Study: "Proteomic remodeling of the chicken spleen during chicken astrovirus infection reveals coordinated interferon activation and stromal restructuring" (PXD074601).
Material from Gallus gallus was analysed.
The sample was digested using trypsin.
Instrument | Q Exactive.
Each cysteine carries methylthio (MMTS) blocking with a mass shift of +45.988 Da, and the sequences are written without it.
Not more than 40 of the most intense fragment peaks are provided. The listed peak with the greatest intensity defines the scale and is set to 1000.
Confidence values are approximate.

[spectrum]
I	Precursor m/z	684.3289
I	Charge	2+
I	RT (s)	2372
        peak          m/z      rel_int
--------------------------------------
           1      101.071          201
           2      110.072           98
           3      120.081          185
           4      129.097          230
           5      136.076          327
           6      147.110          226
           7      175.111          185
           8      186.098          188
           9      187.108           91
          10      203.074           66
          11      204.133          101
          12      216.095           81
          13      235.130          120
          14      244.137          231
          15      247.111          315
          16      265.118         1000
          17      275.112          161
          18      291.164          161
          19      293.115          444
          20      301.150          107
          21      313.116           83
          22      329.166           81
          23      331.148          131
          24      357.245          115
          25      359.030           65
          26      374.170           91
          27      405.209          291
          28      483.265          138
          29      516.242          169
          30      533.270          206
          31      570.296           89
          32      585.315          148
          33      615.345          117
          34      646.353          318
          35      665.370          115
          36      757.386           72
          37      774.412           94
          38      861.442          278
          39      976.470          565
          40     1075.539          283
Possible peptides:
1. EYVDSQLQNSGK [99%]
Mods: none
Chemical formula: C57H90N16O23
Precursor mass error: +4.9 ppm
Backbone bonds with an ion: 9 of 11
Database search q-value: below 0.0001
Neutral mass: 1366.643 Da
Order not shown by the fragments: E1-Y2, G11-K12
Peak annotations:
| m/z | ion |
|---|---|
| 101.071 | Q immonium |
| 136.076 | Y immonium |
| 187.108 | y2-NH3 |
| 204.133 | y2 |
| 265.118 | a2 |
| 291.164 | y3 |
| 293.115 | b2 |
| 374.170 | b3-H2O |
| 405.209 | y4 |
| 516.242 | y5-NH3 |
| 533.270 | y5 |
| 646.353 | y6 |
| 757.386 | y7-NH3 |
| 774.412 | y7 |
| 861.442 | y8 |
| 976.470 | y9 |
| 1075.539 | y10 |